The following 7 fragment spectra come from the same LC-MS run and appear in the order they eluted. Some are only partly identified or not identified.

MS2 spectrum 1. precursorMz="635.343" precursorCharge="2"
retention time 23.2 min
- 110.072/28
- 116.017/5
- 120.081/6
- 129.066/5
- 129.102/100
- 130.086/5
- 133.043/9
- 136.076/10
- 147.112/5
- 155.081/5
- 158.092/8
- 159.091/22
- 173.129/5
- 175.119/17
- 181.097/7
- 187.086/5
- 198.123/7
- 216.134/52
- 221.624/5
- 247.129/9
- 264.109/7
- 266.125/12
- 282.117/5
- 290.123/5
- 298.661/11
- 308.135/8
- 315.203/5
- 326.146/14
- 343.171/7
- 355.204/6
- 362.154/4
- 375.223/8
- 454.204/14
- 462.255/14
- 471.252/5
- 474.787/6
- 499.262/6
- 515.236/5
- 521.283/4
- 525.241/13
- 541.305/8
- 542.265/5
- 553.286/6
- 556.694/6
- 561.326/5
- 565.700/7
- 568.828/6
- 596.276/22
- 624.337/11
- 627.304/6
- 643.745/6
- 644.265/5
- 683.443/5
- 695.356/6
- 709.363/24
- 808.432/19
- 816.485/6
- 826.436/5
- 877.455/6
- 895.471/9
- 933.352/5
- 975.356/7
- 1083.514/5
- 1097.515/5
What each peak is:
| m/z | ion |
|---|---|
| 247.129 | y2+ |
| 375.223 | y3+ |
| 462.255 | y4+ |
| 561.326 | y5+ |
| 816.485 | y8+ |
| 541.305 | y10++ |
| 326.146 | b3+ |
| 454.204 | b4+ |
| 525.241 | b5+ |
| 596.276 | b6+ |
| 709.363 | b7+ |
| 808.432 | b8+ |
| 895.471 | b9+ |
| 568.828 | b11++ |
| 308.135 | b3-H2O+ |
| 877.455 | b9-H2O+ |
| 315.203 | VSK internal |
| 110.072 | immonium H |
Hits:
#1 STHQAAIVSKID: confident, 99%

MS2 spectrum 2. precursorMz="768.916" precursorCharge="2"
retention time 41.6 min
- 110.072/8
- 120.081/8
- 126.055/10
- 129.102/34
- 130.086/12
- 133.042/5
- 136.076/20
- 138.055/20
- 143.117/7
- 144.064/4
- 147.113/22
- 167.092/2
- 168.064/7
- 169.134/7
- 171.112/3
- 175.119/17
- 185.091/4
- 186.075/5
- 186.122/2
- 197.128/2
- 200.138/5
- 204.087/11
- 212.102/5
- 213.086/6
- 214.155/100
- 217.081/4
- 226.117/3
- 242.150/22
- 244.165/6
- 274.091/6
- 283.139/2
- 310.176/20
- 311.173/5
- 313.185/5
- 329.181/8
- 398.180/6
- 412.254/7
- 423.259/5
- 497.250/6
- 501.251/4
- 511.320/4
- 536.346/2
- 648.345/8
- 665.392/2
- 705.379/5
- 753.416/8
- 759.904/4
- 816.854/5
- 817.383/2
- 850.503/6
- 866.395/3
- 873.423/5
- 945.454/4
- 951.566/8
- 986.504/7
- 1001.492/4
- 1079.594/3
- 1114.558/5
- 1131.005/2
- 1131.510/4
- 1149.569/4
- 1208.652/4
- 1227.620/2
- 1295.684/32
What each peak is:
| m/z | ion |
|---|---|
| 147.113 | y1+ |
| 310.176 | y2+ |
| 423.259 | y3+ |
| 536.346 | y4+ |
| 665.392 | y5+ |
| 850.503 | y7+ |
| 1208.652 | y10+ |
| 1295.684 | y11+ |
| 648.345 | y11++ |
| 242.150 | b2+ |
| 329.181 | b3+ |
| 1001.492 | b9+ |
| 501.251 | b9++ |
| 129.102 | y1-H2O+ |
| 130.086 | y1-NH3+ |
| 311.173 | b3-H2O+ |
| 214.155 | a2+ |
| 759.904 | parent-H2O++ |
| 186.122 | GK internal |
| 217.081 | SE internal |
| 136.076 | immonium Y |
Hits:
#1 (+57.02)-AISEQTGKELLYK: likely, 70%

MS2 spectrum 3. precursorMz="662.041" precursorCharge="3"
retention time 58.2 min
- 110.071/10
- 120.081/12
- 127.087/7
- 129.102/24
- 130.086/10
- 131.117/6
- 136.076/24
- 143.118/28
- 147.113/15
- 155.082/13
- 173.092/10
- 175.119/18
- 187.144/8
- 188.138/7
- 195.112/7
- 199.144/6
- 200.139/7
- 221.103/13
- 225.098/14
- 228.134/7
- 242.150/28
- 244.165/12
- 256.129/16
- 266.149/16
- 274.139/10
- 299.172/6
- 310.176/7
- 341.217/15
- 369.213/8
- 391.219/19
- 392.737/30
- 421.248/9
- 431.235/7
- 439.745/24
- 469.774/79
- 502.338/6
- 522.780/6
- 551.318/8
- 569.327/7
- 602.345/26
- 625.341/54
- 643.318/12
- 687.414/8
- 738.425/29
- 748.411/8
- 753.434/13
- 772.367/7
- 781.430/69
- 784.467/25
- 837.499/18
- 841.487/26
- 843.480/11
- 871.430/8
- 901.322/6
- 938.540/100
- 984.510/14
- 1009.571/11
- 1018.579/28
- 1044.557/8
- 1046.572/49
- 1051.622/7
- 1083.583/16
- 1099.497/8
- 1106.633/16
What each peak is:
| m/z | ion |
|---|---|
| 175.119 | y1+ |
| 502.338 | y4+ |
| 687.414 | y6+ |
| 784.467 | y7+ |
| 392.737 | y7++ |
| 841.487 | y8+ |
| 421.248 | y8++ |
| 938.540 | y9+ |
| 469.774 | y9++ |
| 1009.571 | y10+ |
| 1106.633 | y11+ |
| 602.345 | y12++ |
| 843.480 | y17++ |
| 299.172 | b2+ |
| 781.430 | b7+ |
| 391.219 | b7++ |
| 439.745 | b8++ |
| 1046.572 | b10+ |
| 431.235 | b8-NH3++ |
| 143.118 | a1+ |
| 753.434 | a7+ |
| 1018.579 | a10+ |
| 127.087 | PG-CO internal |
| 155.082 | PG internal |
| 195.112 | PP internal |
| 242.150 | QL internal |
| 266.149 | APP internal |
Hits:
#1 (+57.02)-LQSRPAAPPAPGPGQLTLR: possible, 60%

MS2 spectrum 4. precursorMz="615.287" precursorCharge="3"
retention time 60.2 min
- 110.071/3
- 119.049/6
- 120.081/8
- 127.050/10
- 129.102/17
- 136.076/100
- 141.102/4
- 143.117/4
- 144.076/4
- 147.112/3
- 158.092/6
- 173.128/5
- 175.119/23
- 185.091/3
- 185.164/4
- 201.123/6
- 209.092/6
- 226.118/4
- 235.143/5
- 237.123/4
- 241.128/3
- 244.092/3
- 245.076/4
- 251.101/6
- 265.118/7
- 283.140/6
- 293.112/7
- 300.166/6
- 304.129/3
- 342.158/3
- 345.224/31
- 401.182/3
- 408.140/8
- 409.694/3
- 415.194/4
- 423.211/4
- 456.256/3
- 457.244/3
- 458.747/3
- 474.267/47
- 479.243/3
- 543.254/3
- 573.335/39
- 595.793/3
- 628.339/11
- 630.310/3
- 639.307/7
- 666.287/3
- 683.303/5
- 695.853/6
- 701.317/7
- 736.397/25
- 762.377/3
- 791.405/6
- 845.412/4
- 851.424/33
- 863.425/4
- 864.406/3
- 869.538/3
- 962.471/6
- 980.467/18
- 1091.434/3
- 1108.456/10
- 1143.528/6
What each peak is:
| m/z | ion |
|---|---|
| 175.119 | y1+ |
| 345.224 | y3+ |
| 474.267 | y4+ |
| 573.335 | y5+ |
| 736.397 | y6+ |
| 851.424 | y7+ |
| 980.467 | y8+ |
| 1143.528 | y9+ |
| 300.166 | b2+ |
| 415.194 | b3+ |
| 543.254 | b4+ |
| 701.317 | b6+ |
| 1108.456 | b9+ |
| 158.092 | y1-NH3+ |
| 456.256 | y4-H2O+ |
| 457.244 | y4-NH3+ |
| 283.140 | b2-NH3+ |
| 683.303 | b6-H2O+ |
| 342.158 | b6-H2O++ |
| 1091.434 | b9-NH3+ |
| 144.076 | a1+ |
| 237.123 | TY-CO internal |
| 244.092 | DQ internal |
| 245.076 | ED internal |
| 265.118 | TY internal |
| 293.112 | YE internal |
| 408.140 | YED internal |
| 136.076 | immonium Y |
Hits:
#1 (+57.02)-NKDQGTYEDYVEGLR: possible, 55%
#2 NK(+57.02)DQGTYEDYVEGLR: unlikely, 20%
Localization is not certain.

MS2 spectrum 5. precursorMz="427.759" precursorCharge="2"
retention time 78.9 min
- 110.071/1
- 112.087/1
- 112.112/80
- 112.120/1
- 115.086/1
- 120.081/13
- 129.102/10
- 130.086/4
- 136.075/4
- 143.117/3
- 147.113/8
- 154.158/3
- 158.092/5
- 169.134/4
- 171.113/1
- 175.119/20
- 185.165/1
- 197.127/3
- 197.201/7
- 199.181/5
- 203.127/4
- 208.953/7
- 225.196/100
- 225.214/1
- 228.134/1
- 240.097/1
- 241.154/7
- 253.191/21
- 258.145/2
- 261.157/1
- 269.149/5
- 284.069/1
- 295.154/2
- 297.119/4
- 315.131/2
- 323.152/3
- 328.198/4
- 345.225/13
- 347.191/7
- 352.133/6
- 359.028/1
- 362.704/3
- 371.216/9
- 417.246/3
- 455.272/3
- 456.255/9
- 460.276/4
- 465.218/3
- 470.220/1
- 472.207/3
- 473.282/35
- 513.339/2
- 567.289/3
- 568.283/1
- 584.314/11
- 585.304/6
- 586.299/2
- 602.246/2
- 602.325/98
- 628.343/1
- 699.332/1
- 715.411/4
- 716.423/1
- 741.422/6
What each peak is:
| m/z | ion |
|---|---|
| 175.119 | y1+ |
| 345.225 | y3+ |
| 473.282 | y4+ |
| 602.325 | y5+ |
| 715.411 | y6+ |
| 253.191 | b2+ |
| 158.092 | y1-NH3+ |
| 328.198 | y3-NH3+ |
| 455.272 | y4-H2O+ |
| 456.255 | y4-NH3+ |
| 584.314 | y5-H2O+ |
| 585.304 | y5-NH3+ |
| 112.112 | a1+ |
| 225.196 | a2+ |
| 143.117 | GL-CO internal |
| 171.113 | GL internal |
| 297.119 | EQG-H2O internal |
| 315.131 | EQG internal |
| 112.087 | immonium R-NH3 |
Hits:
#1 (+26.02)-LLEQGLR: probable, 90%

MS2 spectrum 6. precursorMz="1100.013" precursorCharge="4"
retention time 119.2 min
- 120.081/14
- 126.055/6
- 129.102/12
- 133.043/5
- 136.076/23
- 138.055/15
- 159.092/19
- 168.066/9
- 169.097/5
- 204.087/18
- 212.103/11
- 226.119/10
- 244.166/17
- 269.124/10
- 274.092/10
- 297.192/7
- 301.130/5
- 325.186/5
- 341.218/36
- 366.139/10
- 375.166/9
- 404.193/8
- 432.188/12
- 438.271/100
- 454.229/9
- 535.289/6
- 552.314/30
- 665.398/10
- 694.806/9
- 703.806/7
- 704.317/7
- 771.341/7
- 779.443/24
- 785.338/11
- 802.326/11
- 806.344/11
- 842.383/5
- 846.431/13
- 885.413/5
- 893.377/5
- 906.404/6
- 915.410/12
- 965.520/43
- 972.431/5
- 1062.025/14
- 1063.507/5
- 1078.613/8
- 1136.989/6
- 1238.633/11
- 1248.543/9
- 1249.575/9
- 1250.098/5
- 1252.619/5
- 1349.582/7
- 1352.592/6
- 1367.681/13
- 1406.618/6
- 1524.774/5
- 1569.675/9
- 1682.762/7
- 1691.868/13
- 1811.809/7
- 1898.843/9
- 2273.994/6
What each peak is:
| m/z | ion |
|---|---|
| 244.166 | y2+ |
| 341.218 | y3+ |
| 438.271 | y4+ |
| 552.314 | y5+ |
| 665.398 | y6+ |
| 779.443 | y7+ |
| 965.520 | y8+ |
| 1078.613 | y9+ |
| 1238.633 | y10+ |
| 1367.681 | y11+ |
| 1691.868 | y15+ |
| 846.431 | y15++ |
| 1062.025 | y19++ |
| 802.326 | b7+ |
| 915.410 | b8+ |
| 972.431 | b9+ |
| 1248.543 | b11+ |
| 1349.582 | b12+ |
| 1406.618 | b13+ |
| 703.806 | b13++ |
| 1569.675 | b14+ |
| 785.338 | b14++ |
| 1682.762 | b15+ |
| 1811.809 | b16+ |
| 906.404 | b16++ |
| 1898.843 | b17+ |
| 1136.989 | b20++ |
| 1352.592 | b24++ |
| 129.102 | y1-H2O+ |
| 535.289 | y5-NH3+ |
| 694.806 | b13-H2O++ |
| 169.097 | PA internal |
| 212.103 | PN internal |
| 226.119 | PAG internal |
| 269.124 | PGN internal |
| 301.130 | WN internal |
| 325.186 | INP internal |
| 375.166 | PNY internal |
| 432.188 | NYPG internal |
| 454.229 | PAGVE internal |
| 120.081 | immonium F |
| 133.043 | immonium C(cam) |
| 136.076 | immonium Y |
| 159.092 | immonium W |
Hits:
#1 NRQC(+57.02)GGELGEFTGYIESPNYPGNYPAGVEC(+57.02)IWNINPPPK via the M+2 peak: confident, 99%

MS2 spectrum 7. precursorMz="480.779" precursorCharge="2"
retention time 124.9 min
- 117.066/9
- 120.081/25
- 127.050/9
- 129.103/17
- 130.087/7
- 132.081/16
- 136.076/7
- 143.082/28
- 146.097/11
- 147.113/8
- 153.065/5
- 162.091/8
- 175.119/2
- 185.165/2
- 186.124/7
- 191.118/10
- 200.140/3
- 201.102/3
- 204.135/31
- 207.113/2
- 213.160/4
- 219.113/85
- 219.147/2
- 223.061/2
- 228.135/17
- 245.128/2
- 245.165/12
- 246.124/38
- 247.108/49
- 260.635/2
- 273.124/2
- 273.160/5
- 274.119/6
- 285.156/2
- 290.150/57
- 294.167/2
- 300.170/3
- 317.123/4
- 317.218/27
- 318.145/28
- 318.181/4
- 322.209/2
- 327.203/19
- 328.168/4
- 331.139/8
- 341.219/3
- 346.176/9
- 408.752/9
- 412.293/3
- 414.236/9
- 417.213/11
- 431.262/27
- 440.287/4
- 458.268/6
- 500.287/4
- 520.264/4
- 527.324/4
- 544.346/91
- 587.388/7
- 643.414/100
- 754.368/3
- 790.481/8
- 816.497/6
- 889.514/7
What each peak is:
| m/z | ion |
|---|---|
| 147.113 | y1+ |
| 544.346 | y5+ |
| 643.414 | y6+ |
| 322.209 | y6++ |
| 790.481 | y7+ |
| 318.145 | b3+ |
| 417.213 | b4+ |
| 129.103 | y1-H2O+ |
| 130.087 | y1-NH3+ |
| 200.140 | y2-H2O+ |
| 527.324 | y5-NH3+ |
| 153.065 | b2-H2O+ |
| 143.082 | a2+ |
| 290.150 | a3+ |
| 228.135 | NL internal |
| 327.203 | VNL internal |
| 120.081 | immonium F |
Hits:
#1 (+26.02)-GSFVVNLAK: likely, 75%

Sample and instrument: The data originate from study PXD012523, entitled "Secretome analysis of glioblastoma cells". The sample was sourced from Homo sapiens. Experimental condition: strain: LN308 glioblastoma cell line; material: conditioned medium (secretome); medium: serum-free DMEM; extract: ethanol-precipitated proteins, tryptic digest. Digestion protease: trypsin. How were the spectra acquired? On Q Exactive, using HCD.